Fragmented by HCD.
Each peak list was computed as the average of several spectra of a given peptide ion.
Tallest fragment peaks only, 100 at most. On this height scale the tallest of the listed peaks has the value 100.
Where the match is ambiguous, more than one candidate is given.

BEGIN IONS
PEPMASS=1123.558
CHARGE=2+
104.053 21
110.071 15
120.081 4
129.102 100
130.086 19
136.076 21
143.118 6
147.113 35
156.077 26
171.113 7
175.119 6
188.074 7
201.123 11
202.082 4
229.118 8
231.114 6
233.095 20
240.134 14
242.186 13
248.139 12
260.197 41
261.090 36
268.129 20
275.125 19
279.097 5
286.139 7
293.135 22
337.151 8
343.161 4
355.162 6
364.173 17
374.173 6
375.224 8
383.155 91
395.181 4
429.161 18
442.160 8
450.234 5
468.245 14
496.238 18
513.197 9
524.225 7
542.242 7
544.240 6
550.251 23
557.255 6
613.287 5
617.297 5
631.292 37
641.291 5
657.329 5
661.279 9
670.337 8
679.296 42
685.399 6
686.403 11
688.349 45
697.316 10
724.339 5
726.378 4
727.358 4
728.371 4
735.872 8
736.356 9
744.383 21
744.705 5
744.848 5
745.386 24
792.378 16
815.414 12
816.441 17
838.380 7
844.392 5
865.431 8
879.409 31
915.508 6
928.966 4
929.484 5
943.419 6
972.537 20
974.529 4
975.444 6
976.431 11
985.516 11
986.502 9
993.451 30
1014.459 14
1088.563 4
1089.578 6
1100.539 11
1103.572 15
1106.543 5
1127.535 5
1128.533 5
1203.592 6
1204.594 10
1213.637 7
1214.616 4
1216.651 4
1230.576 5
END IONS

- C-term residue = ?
  Lysine, i.e. K.

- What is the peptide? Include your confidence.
  MELKDYYAIM(+15.99)GVKPTDDLK (99%)

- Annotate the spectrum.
  y1-H2O: 129.102
y6: 688.349
y2: 260.197
b2: 261.090
y1: 147.113
imm(M): 104.053
imm(Y): 136.076
a2: 233.095
y9: 972.537
y1-NH3: 130.086
PTDD internal: 429.161
y7: 816.441
b8: 1014.459
y2-H2O: 242.186
y14++: 815.414
DYYA internal: 513.197
y6-H2O: 670.337
y3: 375.224
DYY internal: 442.160
PTDDL internal: 542.242
b3: 374.173
y8: 915.508
b7: 943.419
b5: 617.297
b9 iso1: 1128.533
b9: 1127.535

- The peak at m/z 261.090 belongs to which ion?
  The peak at m/z 261.090 comes from b2, that is, the first 2 residues (ME), charge 1+.